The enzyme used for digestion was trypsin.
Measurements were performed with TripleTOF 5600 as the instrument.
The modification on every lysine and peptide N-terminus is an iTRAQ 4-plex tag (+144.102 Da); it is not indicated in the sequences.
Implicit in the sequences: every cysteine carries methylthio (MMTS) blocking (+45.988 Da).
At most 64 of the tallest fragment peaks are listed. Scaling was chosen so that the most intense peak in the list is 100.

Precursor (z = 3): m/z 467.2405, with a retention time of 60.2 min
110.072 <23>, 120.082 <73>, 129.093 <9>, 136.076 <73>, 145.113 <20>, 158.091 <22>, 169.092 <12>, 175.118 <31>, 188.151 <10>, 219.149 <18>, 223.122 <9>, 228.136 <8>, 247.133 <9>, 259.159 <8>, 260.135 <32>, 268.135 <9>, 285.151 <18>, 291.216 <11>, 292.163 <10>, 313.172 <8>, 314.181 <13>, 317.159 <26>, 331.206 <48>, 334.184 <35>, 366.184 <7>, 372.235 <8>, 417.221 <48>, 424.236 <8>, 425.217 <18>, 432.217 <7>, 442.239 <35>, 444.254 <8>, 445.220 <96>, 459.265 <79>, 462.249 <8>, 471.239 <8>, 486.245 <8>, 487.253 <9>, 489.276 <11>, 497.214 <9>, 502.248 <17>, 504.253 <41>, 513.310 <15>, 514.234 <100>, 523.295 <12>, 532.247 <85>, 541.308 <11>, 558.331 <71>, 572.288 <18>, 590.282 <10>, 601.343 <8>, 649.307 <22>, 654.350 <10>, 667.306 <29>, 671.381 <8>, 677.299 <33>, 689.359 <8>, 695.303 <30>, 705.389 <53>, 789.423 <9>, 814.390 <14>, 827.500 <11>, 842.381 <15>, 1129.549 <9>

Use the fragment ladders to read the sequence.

The precursor's neutral mass is 1398.700 Da, given m/z 467.2405 and charge 3+.

y series, read from the C-terminus, beginning at water plus a proton (19.018):
y1 175.118: +156.100 = R
y 331.206: +156.088 = a gap that may be R, or G + V (this step gives no order)
y 459.265: +128.059 = Q
y 558.331: +99.066 = V
Subtract the last y ion from the whole peptide (MH+): 841.38 = an unread stretch

Take a proton (1.007) as the start and read the b series from the N-terminus:
b1 260.135: +259.128 = D with the terminal +144.10
b2 317.159: +57.024 = G
b3 445.220: +128.061 = Q
b4 532.247: +87.027 = S
b5 695.303: +163.056 = Y
b6 842.381: +147.078 = F

Partial sequence: DGQSYFVQ[156.088]R.

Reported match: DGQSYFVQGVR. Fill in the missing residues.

- GV: calculated 156.090, observed 156.088
The peptide's calculated mass is 1398.701 Da.

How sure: 99%
Interpreted peaks: y1 (175.118), y3 (331.206), y4 (459.265), y5 (558.331), b1 (260.135), b2 (317.159), b3 (445.220), b4 (532.247), b5 (695.303), b6 (842.381), y1-NH3 (158.091), y3-NH3 (314.181), y4-NH3 (442.239), y5-NH3 (541.308), b4-H2O (514.234), b5-H2O (677.299), a3 (417.221), a4 (504.253), imm. F (120.082), imm. Y (136.076)